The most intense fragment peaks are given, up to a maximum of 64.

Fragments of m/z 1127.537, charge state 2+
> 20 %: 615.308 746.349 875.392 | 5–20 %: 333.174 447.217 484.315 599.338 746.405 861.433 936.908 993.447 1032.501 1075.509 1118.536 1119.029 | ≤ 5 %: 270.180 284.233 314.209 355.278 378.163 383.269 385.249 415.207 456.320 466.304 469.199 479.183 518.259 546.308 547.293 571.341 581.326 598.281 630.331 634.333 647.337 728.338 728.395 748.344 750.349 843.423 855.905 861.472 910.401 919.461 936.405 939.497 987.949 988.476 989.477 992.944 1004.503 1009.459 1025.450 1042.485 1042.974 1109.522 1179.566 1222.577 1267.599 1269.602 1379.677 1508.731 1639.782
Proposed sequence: VAVLTDFDGNFSIEMPANADK [99%]
Elemental formula: C99H152N24O34S | Intensity explained: 84% | Bond coverage: 16 of 20
Labelled peaks:
615.308  y6
875.392  y8
746.349  y7
1119.029  p-NH3²⁺
599.338  b6
861.433  b8
1075.509  y10
1118.536  p-H2O²⁺
484.315  b5
746.405  b7
447.217  y4
1032.501  b10
333.174  y3
1179.566  b11
383.269  b4
989.477  y9 M+1
1222.577  y11
988.476  y9
270.180  b3
598.281  y6-NH3
992.944  y18²⁺
466.304  b5-H2O
1004.503  a10
1042.485  y19²⁺
1379.677  b13
581.326  b6-H2O
456.320  a5
518.259  y5
936.405  y17²⁺
728.395  b7-H2O
314.209  int. VLT
843.423  b8-H2O
1639.782  b15
571.341  a6
1508.731  b14
728.338  y7-H2O

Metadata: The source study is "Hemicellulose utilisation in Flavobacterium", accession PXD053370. Sampled organism(s): Flavobacterium sp. F52. Conditions of this sample: strain: DSM2064 (UW101); material: whole cells; medium: minimal A medium with xyloglucan. The digesting enzyme was trypsin. Instrument: Orbitrap Fusion.